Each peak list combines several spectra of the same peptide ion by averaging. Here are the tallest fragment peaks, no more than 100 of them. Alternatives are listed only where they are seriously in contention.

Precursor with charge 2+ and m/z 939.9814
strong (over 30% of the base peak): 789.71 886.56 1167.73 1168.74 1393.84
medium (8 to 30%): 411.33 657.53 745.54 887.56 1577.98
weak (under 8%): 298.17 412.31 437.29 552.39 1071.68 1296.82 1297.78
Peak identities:
y7	657.53
y10 +AAS	886.56
y13 +PLA	1167.73
y14 +E	1296.82
y15 +P	1393.84
y17 +PS	1577.98
y17^2+	789.71
y10 isotope	887.56
y13 isotope	1168.74
y14 isotope	1297.78
Candidate sequences:
1) ATEPSPEPLAAASAPTAAAR, probability 90%
Mods: none; Theoretical neutral mass: 1877.9483 Da; Explained intensity: 88%; Residues whose order the peaks leave open: A1-E3, P4-S5, P8-A10, A11-S13, A14-R20

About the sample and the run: Sample origin: Zea mays. Fragmentation was done with HCD. Fragment m/z values are accurate only to about 0.5.